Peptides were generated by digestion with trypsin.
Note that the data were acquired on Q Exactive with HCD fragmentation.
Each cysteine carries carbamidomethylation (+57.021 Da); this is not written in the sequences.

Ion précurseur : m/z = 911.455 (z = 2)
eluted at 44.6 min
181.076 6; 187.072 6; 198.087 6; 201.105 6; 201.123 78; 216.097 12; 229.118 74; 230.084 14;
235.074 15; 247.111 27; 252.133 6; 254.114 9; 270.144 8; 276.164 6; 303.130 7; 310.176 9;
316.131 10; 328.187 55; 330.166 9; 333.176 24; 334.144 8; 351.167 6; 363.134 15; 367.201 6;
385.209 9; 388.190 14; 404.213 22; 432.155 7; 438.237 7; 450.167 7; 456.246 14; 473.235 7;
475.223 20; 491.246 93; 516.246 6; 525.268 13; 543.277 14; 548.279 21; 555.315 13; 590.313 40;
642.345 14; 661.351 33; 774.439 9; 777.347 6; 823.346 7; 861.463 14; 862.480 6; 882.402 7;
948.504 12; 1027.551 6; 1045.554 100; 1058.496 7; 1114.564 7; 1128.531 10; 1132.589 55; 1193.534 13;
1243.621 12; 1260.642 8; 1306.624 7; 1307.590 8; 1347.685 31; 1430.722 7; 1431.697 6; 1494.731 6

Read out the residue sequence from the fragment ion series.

The 2+ precursor at m/z 911.455 corresponds to a neutral mass of 1820.895 Da.

y series, C-terminal residue first, counted from water plus a proton (19.018):
y? 333.176: +314.158 = a gap (could be K + W, in either order)
y? 404.213: +71.037 = A
y? 491.246: +87.033 = S
y? 590.313: +99.067 = V
y? 661.351: +71.038 = A
y? 774.439: +113.088 = L/I
y? 861.463: +87.024 = S
y? 948.504: +87.041 = S
y? 1045.554: +97.050 = P
y? 1132.589: +87.035 = S
y? 1260.642: +128.053 = Q
y? 1347.685: +87.043 = S
Mass difference, last y ion to MH+: 474.22 = an unresolved gap

In the b series, reading runs from the N-terminus and begins at a proton (1.007):
b2 229.118: +228.111 = a gap (could be D + L/I, or E + V, or M + P, in either order)
b3 328.187: +99.069 = V
b4 475.223: +147.036 = M(+15.99)
b? 777.347: +302.124 = an unresolved gap

Sequence with mass gaps: <228.111>VM[Oxidation]SQSPSSLAVSA<314.158>. Read L as L or I.

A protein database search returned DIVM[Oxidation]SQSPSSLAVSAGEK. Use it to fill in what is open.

228.111: DI, 228.111 by calculation
314.158: GEK, 314.159 by calculation
Whole peptide: calculated 1820.883 Da, measured 1820.895.

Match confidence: secure
Assignments: y3+ at 333.176 | y4+ at 404.213 | y5+ at 491.246 | y6+ at 590.313 | y7+ at 661.351 | y8+ at 774.439 | y9+ at 861.463 | y10+ at 948.504 | y11+ at 1045.554 | y12+ at 1132.589 | y13+ at 1260.642 | y14+ at 1347.685 | b2+ at 229.118 | b3+ at 328.187 | b4+ at 475.223 | b7+ at 777.347 | y5-H2O+ at 473.235 | y11-H2O+ at 1027.551 | y12-H2O+ at 1114.564 | y13-NH3+ at 1243.621 | b3-H2O+ at 310.176 | a2+ at 201.123 | int. GE at 187.072 | int. SQ-H2O at 198.087 | int. SQ at 216.097 | int. M[Oxidation]S at 235.074 | int. VM[Oxidation] at 247.111 | int. SQS at 303.130 | int. VM[Oxidation]S-H2O at 316.131 | int. VM[Oxidation]S at 334.144 | int. M[Oxidation]SQ at 363.134 | int. PSSL at 385.209 | int. M[Oxidation]SQS at 450.167 | int. PSSLA at 456.246 | int. PSSLAV at 555.315